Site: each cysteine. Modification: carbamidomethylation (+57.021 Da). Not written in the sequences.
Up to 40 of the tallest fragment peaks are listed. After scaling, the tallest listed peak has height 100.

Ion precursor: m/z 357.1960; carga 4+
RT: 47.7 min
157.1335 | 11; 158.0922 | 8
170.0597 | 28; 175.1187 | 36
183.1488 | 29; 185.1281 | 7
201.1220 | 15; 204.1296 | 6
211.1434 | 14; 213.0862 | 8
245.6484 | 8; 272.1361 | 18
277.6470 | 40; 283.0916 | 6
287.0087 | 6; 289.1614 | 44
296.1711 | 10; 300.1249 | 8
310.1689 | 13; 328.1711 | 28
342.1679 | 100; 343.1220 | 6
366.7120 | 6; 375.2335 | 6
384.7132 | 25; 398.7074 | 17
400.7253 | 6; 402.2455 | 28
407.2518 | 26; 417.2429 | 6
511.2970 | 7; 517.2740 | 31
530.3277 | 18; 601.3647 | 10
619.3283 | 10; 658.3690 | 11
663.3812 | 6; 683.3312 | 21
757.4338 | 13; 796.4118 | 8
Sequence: RLHM[Oxidation]ELIDLNR (secure, 99%)
Modifications: oxidation on M4
Error: -0.6 ppm
Explained intensity: 56%
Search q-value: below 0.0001
Interpreted peaks: y1 +R 175.12, y2 +N 289.16, y3 +L 402.25, y4 +D 517.27, b3 +RLH 407.25, b3(2+) 204.13, b4(2+) +M[Oxidation] 277.65, b5 +E 683.33, b5(2+) 342.17, b6 +L 796.41, b6(2+) 398.71, y1-NH3 158.09, y2-NH3 272.14, b5-CH4SO 619.33

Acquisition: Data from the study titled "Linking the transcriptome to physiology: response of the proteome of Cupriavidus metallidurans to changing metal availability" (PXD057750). Sample origin: Cupriavidus metallidurans CH34. Sample conditions: medium: Tris-buffered mineral salt medium with sodium gluconate. Digest: trypsin. Peptides were fragmented with HCD and the spectra were recorded on Orbitrap Exploris 480.